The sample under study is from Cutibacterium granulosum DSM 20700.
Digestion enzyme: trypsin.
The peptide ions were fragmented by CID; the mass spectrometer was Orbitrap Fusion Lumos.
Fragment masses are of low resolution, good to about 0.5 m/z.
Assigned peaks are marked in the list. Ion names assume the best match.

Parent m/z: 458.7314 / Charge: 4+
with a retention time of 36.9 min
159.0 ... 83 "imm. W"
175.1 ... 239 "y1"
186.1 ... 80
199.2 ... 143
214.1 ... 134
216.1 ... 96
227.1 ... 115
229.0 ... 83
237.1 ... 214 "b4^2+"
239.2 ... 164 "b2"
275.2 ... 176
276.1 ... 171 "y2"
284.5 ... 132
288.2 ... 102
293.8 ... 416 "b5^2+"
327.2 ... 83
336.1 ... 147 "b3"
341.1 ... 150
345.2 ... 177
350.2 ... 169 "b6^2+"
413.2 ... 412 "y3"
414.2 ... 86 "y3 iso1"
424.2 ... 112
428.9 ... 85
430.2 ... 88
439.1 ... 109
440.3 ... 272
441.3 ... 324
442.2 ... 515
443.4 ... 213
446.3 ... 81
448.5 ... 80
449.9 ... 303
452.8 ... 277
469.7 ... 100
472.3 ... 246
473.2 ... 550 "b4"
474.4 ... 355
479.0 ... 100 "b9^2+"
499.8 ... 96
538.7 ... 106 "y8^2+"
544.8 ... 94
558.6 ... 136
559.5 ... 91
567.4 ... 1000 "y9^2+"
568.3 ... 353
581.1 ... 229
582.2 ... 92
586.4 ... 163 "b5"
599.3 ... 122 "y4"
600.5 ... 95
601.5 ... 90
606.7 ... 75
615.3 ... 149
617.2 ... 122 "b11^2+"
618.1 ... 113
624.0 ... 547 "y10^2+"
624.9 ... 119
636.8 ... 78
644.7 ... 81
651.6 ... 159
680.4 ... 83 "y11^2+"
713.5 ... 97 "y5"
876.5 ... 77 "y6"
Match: HTPHLLGEAYNWHTR [99%]
Modifications: none
Chemical formula: C83H118N26O22
Precursor mass error: +2.8 ppm
Measured neutral mass: 1830.896 Da